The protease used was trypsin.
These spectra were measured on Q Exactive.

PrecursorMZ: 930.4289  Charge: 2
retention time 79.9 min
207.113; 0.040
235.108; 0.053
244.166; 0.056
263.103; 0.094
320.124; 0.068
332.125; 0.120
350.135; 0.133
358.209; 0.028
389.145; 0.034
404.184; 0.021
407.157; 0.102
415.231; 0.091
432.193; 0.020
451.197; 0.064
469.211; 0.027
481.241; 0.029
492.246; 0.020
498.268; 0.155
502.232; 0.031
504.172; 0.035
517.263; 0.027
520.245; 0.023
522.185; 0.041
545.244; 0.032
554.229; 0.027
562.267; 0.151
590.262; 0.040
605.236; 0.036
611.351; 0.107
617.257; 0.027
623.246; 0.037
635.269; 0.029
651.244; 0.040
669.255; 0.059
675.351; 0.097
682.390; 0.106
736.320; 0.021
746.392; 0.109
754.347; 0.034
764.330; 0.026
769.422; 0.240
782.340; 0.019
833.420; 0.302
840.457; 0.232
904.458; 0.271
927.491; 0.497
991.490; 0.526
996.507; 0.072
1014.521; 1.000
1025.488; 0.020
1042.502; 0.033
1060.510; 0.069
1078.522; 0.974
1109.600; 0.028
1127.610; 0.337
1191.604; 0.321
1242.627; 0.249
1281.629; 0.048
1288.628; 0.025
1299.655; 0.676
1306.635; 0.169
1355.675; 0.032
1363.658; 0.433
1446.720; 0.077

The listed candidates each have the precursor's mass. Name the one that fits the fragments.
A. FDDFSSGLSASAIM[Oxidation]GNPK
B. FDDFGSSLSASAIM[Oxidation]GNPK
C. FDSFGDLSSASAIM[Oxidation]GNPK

Candidate C: FDSFGDLSSASAIM[Oxidation]GNPK. Number of matched b and y ions: 10 for A, 12 for B and 18 for C.

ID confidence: near certain, 99%
Matched peaks:
mz,ion
235.108,a2
244.166,y2
263.103,b2
320.124,internal-FGD
332.125,b3-H2O
350.135,b3
358.209,y3
407.157,internal-DSFG
415.231,y4
432.193,internal-IM[Oxidation]GN
498.268,y5-CH4SO
545.244,y5-NH3
554.229,b5
562.267,y5
611.351,y6-CH4SO
651.244,b6-H2O
669.255,b6
675.351,y6
682.390,y7-CH4SO
746.392,y7
754.347,a7
764.330,b7-H2O
769.422,y8-CH4SO
782.340,b7
833.420,y8
840.457,y9-CH4SO
904.458,y9
927.491,y10-CH4SO
991.490,y10
1014.521,y11-CH4SO
1060.510,y11-H2O
1078.522,y11
1127.610,y12-CH4SO
1191.604,y12
1242.627,y13-CH4SO
1288.628,y13-H2O
1299.655,y14-CH4SO
1306.635,y13
1363.658,y14
1446.720,y15-CH4SO